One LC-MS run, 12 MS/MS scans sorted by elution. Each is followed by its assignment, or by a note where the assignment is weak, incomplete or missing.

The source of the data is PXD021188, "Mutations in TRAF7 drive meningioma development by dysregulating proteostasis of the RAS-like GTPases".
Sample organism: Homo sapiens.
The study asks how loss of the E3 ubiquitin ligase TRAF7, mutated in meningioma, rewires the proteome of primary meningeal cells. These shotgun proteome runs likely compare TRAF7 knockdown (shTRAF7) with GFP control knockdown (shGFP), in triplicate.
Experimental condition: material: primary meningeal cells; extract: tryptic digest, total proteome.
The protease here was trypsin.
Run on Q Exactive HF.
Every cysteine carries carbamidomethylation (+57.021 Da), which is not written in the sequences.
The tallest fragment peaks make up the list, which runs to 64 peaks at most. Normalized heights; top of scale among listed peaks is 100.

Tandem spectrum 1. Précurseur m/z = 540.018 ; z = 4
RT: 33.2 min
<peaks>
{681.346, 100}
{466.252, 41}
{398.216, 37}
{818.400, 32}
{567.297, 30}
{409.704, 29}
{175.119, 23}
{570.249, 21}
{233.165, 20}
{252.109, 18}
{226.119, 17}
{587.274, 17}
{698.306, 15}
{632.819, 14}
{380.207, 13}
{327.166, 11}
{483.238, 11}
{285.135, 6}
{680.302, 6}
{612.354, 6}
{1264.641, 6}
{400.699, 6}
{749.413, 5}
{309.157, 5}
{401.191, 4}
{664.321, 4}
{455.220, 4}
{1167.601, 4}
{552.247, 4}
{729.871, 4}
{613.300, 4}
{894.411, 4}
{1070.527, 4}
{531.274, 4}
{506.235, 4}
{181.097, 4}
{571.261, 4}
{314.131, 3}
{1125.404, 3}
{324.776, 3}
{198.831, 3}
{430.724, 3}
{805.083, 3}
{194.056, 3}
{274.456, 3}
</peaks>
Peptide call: unidentified
Neutral mass: 2156.043 Da

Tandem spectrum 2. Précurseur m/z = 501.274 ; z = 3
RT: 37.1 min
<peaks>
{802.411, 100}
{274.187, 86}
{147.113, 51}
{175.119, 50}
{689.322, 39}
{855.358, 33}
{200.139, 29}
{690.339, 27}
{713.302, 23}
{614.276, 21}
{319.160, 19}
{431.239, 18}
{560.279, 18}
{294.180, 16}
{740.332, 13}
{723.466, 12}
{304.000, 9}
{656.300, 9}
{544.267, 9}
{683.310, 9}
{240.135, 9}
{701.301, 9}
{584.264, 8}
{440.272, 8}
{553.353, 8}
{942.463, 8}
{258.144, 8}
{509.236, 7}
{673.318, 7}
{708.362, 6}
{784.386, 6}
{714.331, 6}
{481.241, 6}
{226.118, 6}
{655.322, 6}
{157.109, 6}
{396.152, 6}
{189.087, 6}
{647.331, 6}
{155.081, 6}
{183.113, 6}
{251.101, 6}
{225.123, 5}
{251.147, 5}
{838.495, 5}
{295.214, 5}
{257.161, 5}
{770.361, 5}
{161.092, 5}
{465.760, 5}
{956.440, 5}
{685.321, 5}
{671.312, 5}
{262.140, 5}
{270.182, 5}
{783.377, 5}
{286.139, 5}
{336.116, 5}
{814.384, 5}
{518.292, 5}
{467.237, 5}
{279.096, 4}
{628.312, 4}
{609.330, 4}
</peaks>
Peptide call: no confident match
Neutral mass: 1500.800 Da

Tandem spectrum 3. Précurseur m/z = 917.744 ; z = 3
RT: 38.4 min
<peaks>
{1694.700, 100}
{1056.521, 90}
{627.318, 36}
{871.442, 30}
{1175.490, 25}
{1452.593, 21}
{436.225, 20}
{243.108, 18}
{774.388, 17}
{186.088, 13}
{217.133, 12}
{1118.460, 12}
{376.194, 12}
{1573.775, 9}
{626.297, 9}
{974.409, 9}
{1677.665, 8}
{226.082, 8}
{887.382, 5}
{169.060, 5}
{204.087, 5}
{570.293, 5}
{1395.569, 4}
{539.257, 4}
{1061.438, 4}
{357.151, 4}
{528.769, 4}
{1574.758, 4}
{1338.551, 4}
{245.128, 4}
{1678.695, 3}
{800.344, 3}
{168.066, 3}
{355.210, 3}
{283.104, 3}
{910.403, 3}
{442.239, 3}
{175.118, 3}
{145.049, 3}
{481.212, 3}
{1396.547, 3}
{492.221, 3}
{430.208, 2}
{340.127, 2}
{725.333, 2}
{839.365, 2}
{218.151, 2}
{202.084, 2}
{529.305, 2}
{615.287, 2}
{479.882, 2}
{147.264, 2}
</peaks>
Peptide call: no peptide assigned
Neutral mass: 2750.210 Da

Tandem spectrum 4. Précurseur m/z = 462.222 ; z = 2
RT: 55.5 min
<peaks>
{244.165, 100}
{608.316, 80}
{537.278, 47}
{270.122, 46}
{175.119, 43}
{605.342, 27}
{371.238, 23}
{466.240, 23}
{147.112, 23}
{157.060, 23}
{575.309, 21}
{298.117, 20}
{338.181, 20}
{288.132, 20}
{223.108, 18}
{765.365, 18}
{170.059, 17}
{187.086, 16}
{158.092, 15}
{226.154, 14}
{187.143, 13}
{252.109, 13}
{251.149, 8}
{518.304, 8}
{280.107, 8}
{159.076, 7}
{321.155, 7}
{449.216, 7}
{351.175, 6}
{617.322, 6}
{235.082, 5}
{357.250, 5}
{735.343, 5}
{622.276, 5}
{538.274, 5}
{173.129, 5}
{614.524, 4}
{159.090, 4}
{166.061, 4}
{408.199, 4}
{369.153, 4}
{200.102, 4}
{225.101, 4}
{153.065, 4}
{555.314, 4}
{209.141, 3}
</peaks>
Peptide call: EWAAQYR (0.90)
Neutral mass: 922.429 Da
Ion assignments: 158.092 y1-17, 159.090 immonium W, 175.119 y1, 288.132 a2, 298.117 b2-18, 321.155 y2-17, 338.181 y2, 369.153 b3-18, 449.216 y3-17, 466.240 y3, 537.278 y4, 608.316 y5

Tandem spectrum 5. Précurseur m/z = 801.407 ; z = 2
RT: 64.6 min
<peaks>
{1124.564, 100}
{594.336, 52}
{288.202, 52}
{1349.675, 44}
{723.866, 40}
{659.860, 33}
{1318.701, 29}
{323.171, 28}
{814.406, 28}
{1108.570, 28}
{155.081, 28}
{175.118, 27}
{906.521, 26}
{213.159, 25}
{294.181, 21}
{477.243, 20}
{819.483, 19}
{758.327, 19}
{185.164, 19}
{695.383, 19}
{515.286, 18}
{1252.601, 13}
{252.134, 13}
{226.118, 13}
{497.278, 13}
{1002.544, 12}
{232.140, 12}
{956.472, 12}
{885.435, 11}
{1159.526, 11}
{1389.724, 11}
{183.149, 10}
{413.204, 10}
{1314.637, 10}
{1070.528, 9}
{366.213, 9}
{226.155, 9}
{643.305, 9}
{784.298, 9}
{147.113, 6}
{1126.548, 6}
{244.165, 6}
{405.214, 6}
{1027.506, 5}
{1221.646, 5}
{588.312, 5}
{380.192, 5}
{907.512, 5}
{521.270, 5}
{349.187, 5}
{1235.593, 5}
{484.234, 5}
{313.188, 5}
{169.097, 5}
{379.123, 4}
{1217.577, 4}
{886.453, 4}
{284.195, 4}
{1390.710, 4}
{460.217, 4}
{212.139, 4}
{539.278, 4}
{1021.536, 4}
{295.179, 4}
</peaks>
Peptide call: no confident match
Neutral mass: 1600.799 Da

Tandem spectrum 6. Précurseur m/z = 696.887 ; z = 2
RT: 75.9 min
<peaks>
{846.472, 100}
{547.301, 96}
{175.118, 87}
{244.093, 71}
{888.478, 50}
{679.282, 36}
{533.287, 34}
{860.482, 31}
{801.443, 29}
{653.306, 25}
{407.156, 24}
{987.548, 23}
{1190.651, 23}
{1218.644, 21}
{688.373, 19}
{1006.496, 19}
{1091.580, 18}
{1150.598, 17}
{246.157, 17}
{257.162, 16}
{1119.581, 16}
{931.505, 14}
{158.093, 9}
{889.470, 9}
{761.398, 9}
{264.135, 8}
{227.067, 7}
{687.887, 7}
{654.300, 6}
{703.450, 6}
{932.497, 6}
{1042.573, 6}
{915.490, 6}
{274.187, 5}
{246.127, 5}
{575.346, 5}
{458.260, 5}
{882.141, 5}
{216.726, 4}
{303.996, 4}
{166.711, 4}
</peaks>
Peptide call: not identified
Neutral mass: 1391.759 Da

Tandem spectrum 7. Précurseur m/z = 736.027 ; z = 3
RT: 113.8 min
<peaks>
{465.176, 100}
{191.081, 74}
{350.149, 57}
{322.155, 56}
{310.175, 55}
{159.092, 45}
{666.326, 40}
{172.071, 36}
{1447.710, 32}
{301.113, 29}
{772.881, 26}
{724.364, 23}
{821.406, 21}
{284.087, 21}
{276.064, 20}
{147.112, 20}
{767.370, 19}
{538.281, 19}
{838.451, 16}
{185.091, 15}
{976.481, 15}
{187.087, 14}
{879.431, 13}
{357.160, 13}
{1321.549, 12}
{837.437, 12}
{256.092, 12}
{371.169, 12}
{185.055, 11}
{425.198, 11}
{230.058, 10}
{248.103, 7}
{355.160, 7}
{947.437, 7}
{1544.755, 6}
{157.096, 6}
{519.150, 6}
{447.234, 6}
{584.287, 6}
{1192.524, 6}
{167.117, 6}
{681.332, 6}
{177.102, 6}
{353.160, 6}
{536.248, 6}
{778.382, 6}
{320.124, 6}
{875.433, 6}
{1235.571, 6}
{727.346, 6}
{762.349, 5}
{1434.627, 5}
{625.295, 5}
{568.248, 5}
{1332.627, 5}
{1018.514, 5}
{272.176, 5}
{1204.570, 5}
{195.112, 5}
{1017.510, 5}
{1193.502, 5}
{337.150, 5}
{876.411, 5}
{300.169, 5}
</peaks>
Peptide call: unassigned
Neutral mass: 2205.059 Da

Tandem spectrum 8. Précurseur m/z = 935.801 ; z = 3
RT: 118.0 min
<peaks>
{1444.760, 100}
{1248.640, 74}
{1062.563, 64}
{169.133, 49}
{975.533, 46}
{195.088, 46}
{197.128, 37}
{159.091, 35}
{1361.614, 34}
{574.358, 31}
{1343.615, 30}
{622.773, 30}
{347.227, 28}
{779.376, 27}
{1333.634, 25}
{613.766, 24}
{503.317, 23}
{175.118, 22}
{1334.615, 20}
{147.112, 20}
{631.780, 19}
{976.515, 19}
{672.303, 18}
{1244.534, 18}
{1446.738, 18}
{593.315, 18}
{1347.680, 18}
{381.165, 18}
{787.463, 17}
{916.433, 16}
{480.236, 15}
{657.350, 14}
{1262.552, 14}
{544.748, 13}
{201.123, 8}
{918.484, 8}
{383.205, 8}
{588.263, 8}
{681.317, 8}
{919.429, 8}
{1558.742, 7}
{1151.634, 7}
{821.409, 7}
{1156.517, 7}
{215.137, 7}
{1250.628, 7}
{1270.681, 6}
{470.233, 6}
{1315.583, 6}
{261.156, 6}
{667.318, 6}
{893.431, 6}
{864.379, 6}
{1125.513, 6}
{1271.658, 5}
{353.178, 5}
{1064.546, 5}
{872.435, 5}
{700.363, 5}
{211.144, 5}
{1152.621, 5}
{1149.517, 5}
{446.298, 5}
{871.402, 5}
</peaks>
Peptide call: no reliable match
Neutral mass: 2804.381 Da

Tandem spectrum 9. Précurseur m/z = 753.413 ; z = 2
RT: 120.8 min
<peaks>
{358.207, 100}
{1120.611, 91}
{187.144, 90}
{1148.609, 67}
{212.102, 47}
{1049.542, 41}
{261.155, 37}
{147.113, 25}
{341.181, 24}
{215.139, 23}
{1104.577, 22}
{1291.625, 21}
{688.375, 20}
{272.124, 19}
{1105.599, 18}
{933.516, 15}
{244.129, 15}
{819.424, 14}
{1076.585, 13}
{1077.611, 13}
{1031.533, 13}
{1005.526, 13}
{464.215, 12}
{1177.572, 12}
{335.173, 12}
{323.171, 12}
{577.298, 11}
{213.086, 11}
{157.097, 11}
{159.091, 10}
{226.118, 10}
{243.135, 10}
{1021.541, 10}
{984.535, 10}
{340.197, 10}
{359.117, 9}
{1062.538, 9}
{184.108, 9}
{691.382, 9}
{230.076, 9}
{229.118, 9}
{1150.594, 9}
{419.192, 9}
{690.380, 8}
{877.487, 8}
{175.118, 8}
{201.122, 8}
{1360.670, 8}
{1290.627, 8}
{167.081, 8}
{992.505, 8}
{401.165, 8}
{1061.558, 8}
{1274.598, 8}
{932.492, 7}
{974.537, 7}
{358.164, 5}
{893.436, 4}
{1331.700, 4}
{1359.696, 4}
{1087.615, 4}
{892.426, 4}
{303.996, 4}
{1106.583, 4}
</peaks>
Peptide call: no peptide assigned
Neutral mass: 1504.811 Da

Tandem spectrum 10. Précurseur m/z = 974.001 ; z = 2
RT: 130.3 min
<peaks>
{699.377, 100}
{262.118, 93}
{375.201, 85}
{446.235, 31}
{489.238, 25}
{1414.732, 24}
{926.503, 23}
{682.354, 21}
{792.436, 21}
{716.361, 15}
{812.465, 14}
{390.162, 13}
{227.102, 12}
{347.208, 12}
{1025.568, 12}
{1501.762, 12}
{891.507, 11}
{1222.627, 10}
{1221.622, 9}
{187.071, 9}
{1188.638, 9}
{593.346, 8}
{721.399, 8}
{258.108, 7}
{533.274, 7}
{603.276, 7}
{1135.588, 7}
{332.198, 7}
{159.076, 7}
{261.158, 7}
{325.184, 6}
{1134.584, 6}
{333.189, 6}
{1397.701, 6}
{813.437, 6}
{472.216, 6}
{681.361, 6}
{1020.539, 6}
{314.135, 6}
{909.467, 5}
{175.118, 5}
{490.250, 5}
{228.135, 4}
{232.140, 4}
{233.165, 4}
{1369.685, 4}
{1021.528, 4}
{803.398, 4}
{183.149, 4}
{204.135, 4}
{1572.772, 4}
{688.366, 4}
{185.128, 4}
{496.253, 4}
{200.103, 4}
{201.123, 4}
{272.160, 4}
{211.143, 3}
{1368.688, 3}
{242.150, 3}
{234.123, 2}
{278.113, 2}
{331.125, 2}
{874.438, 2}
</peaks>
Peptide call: no reliable match
Neutral mass: 1945.987 Da

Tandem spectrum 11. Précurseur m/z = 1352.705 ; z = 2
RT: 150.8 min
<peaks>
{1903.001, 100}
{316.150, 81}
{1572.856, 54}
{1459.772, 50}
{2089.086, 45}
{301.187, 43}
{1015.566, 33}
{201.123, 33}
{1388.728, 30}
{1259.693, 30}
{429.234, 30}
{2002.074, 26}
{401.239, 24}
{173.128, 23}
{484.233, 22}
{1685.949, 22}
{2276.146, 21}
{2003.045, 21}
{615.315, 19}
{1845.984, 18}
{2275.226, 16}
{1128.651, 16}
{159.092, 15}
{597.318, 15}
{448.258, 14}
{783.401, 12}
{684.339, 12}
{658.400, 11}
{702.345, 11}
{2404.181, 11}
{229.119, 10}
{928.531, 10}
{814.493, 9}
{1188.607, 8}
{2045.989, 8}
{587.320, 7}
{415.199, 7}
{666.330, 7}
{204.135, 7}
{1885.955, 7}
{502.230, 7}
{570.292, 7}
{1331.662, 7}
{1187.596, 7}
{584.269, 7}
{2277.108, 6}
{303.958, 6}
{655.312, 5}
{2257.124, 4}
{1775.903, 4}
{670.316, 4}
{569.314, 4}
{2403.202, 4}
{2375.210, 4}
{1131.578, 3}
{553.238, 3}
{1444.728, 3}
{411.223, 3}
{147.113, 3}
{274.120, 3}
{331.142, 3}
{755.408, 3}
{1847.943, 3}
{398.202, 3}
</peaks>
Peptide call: none found
Neutral mass: 2703.395 Da

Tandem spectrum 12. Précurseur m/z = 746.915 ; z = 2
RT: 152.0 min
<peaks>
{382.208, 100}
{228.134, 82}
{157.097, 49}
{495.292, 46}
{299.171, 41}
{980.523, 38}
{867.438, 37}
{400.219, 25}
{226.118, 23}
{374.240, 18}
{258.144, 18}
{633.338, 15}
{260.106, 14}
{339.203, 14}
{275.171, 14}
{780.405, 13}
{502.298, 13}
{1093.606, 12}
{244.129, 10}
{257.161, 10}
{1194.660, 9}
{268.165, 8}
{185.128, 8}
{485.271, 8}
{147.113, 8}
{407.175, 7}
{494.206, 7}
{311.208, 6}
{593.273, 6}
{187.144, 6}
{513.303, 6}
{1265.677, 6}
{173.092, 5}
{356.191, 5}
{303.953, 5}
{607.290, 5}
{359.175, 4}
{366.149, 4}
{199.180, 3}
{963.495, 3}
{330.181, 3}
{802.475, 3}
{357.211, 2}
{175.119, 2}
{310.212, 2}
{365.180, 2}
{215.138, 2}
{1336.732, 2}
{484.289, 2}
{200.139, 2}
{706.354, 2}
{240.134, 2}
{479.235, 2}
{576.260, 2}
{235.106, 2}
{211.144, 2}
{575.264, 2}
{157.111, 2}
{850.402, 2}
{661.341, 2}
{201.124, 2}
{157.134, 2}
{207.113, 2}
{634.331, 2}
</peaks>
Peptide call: unidentified
Neutral mass: 1491.815 Da